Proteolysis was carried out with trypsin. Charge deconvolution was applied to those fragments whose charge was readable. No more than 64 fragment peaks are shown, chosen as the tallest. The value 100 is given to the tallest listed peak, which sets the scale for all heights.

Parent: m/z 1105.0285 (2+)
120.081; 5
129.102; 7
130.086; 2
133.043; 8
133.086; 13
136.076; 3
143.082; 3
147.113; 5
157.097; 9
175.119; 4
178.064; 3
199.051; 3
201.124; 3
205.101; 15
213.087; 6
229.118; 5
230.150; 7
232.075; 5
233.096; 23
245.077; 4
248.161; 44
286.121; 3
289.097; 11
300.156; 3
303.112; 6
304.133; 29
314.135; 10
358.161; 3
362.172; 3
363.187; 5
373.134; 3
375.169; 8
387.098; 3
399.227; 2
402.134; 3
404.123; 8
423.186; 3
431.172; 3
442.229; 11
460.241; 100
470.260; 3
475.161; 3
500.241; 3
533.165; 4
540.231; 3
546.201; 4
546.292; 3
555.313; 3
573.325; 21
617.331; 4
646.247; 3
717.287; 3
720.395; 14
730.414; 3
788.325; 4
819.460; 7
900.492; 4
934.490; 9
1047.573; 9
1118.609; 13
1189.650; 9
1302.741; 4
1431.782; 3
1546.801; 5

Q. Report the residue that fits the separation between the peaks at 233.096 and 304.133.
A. Observed 71.037, residue mass 71.037, matched to alanine (A).

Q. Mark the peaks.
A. 147.113: y1 +K, 248.161: y2 +T, 363.187: y3 +D, 460.241: y4 +P, 573.325: y5 +L, 720.395: y6 +F, 819.460: y7 +V, 934.490: y8 +D, 1047.573: y9 +L, 1118.609: y10 +A, 1189.650: y11 +A, 1302.741: y12 +L, 1431.782: y13 +E, 1546.801: y14 +D, 233.096: b2 +TM, 304.133: b3 +A, 375.169: b4 +A, 129.102: y1-H2O, 130.086: y1-NH3, 230.150: y2-H2O, 442.229: y4-H2O, 555.313: y5-H2O, 286.121: b3-H2O, 205.101: a2, 143.082: internal-AA, 201.124: internal-LD-CO, 213.087: internal-PD, 229.118: internal-LD, 232.075: internal-AC(cam), 245.077: internal-DE, 289.097: internal-C(cam)Q, 300.156: internal-ALD, 303.112: internal-AAC(cam), 314.135: internal-PDT, 358.161: internal-DEL, 362.172: internal-DVF, 373.134: internal-QDE, 399.227: internal-ALDV, 404.123: internal-C(cam)QD, 431.172: internal-AAC(cam)Q, 475.161: internal-AC(cam)QD, 533.165: internal-C(cam)QDE, 120.081: imm F, 133.043: imm C(cam)

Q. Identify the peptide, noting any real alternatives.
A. TMAAC(cam)QDELAALDVFLPDTK
Match confidence: confident

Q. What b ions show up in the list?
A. b2, b3 and b4.